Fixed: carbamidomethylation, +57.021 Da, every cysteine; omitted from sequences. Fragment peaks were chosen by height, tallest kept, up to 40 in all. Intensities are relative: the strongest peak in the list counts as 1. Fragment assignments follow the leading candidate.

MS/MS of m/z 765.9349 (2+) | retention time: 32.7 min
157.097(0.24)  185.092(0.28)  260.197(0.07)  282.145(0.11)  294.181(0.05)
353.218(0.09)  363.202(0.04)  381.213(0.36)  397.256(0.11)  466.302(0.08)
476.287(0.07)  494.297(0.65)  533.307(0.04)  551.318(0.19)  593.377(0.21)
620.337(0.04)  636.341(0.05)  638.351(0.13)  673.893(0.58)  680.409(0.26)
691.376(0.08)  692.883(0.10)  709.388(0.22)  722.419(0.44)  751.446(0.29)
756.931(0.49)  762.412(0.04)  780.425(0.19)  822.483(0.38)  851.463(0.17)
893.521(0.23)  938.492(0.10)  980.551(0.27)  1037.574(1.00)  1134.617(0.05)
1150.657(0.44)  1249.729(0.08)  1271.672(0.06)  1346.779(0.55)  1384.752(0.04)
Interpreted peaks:
y_2 +LK: 260.20
y_3 +H: 397.26
y_5 +PV: 593.38
y_6 +S: 680.41
y_7 +A: 751.45
y_8 +A: 822.48
y_9 +A: 893.52
y_10 +S: 980.55
y_11 +G: 1037.57
y_12 +L: 1150.66
y_13 +V: 1249.73
y_14 +P: 1346.78
y_14^2: 673.89
y_15^2 +P: 722.42
b_2 +SP: 185.09
b_3 +P: 282.15
b_4 +V: 381.21
b_5 +L: 494.30
b_6 +G: 551.32
b_7 +S: 638.35
b_8 +A: 709.39
b_9 +A: 780.43
b_10 +A: 851.46
b_11 +S: 938.49
b_13 +PV: 1134.62
b_14 +H: 1271.67
b_14^2: 636.34
b_15 +L: 1384.75
b_15^2: 692.88
b_4-H2O: 363.20
b_5-H2O: 476.29
b_6-H2O: 533.31
b_7-H2O: 620.34
b_8-H2O: 691.38
b_9-H2O: 762.41
a_2: 157.10
a_4: 353.22
a_5: 466.30
parent-H2O^2: 756.93
int. PPV: 294.18
Top hit: SPPVLGSAAASPVHLK - 99%
Modifications: none
Molecular formula: C69H115N19O20
Theoretical neutral mass: 1529.8566 Da
Intensity explained: 100%
Precursor neutral mass: 1529.855 Da

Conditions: Recorded for this sample: run type: standard. Precursor fragmentation: HCD. Material: synthetic peptides.